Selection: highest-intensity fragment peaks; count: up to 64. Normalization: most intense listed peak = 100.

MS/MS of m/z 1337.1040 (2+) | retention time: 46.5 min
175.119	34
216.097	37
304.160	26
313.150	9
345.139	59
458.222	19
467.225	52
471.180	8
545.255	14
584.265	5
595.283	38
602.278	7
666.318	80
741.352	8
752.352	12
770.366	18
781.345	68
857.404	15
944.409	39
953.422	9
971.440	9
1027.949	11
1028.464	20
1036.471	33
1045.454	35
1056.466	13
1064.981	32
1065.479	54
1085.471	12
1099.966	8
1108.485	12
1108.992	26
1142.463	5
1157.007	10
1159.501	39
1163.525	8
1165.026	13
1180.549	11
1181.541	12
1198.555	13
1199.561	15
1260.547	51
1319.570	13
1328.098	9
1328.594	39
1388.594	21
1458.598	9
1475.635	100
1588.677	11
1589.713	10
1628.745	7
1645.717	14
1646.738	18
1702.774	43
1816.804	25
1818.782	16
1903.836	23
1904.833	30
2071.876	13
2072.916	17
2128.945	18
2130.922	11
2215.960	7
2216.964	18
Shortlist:
1. SQELSGPASNGGISQTNTYDAQYER [almost certain, 99%]
Formula: C110H169N33O45; Theoretical neutral mass: 2672.1950 Da; Error: -0.6 ppm; Matched intensity: 88%; Source protein: Ankyrin repeat domain-containing protein 13A (ANKRD13A, Q8IZ07); Species: Homo sapiens
Peak identities: 175.119 [y1], 216.097 [b2], 304.160 [y2], 313.150 [SGPA internal], 345.139 [b3], 458.222 [b4], 467.225 [y3], 545.255 [b5], 584.265 [b6-H2O], 595.283 [y4], 602.278 [b6], 666.318 [y5], 752.352 [b8-H2O], 770.366 [b8], 781.345 [y6], 857.404 [b9], 944.409 [y7], 953.422 [b10-H2O], 971.440 [b10], 1027.949 [y19-NH3^2], 1028.464 [b11], 1036.471 [y19^2], 1045.454 [y8], 1056.466 [y20-NH3^2], 1064.981 [y20^2], 1065.479 [y20^2 13C], 1085.471 [b12], 1108.485 [y21^2], 1108.992 [y21^2 13C], 1142.463 [y9-NH3], 1159.501 [y9], 1165.026 [y22^2], 1180.549 [b13-H2O], 1181.541 [b13-NH3], 1198.555 [b13], 1199.561 [b13 13C], 1260.547 [y10], 1328.098 [precursor-H2O^2], 1328.594 [precursor-NH3^2], 1388.594 [y11], 1458.598 [y12-NH3], 1475.635 [y12], 1628.745 [b17], 1702.774 [y15], 1816.804 [y16], 1903.836 [y17], 1904.833 [y17 13C], 2128.945 [y20], 2215.960 [y21]

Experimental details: Source species: Homo sapiens. Peptides were produced with trypsin as the protease. The fragments were produced by HCD.